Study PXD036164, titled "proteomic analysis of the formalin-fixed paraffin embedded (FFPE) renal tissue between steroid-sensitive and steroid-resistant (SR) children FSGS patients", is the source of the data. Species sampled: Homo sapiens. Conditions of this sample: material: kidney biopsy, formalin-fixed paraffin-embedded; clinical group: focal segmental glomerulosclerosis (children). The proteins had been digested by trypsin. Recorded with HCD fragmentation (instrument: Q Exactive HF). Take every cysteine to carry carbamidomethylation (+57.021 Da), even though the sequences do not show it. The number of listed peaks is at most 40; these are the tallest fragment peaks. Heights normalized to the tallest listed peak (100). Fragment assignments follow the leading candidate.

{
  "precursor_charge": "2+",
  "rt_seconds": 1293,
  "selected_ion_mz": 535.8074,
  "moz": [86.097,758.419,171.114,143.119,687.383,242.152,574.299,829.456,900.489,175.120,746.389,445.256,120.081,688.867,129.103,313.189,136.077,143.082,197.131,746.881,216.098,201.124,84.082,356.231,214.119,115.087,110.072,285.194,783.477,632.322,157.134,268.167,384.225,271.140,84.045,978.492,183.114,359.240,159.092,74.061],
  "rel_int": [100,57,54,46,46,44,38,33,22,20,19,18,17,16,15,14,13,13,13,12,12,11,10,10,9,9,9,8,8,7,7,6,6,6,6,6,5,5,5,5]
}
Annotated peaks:
imm(E-18) 84.05
imm(L/I) 86.10
internal AA-28 115.09
internal AA 143.08
a2 143.12
b2 171.11
y1 175.12
internal AAA 214.12
b3 242.15
internal NK[+27.9949] 271.14
a4 285.19
b4 313.19
a5 356.23
b5 384.23
y3 445.26
y4 574.30
y5 687.38
y6 758.42
y7 829.46
y8 900.49
Best hit: GLAAALENK[+27.9949]R (0.90)
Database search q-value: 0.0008 | Protein's organism: Homo sapiens | Precursor neutral mass: 1069.600 Da | Stretches of unproven order: G1-L2, N8-K9